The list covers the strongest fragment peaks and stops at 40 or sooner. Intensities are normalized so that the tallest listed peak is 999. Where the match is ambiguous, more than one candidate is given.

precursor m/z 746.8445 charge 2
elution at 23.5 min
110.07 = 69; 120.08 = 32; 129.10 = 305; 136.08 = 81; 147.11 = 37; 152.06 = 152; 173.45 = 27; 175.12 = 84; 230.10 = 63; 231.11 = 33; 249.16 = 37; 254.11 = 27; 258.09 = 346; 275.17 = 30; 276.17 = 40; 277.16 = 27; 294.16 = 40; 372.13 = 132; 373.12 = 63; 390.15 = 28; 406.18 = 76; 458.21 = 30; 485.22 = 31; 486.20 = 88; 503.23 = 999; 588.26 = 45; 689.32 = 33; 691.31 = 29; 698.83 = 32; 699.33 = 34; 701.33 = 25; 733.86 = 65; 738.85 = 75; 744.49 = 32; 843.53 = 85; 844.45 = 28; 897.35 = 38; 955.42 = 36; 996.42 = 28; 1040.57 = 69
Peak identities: 175.12: y1 | 136.08: imm Y | 110.07: imm H | 249.16: a2 | 955.42: y8 | 120.08: imm F | 277.16: b2
Assignment: LYNFADNHDVER [fairly high, 90%]
Modified residues: none; Elemental formula: C65H93N19O22; Precursor mass error: +0.1 ppm; Share of listed intensity explained: 10%; Bond coverage: 3 of 11; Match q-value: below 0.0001; Neutral mass: 1491.674 Da

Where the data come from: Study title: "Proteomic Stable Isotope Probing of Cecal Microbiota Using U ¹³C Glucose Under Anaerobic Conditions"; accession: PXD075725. Proteomic stable isotope probing was used to identify active members of mouse cecal microbiota that assimilate carbon from glucose. Cecal microbiota were incubated anaerobically in deoxygenated M9 medium with 100% U-13C glucose, and proteins were analysed by metaproteomics to measure 13C incorporation. Cleavage enzyme: trypsin. Instrument = Orbitrap Fusion Lumos; fragmentation = HCD.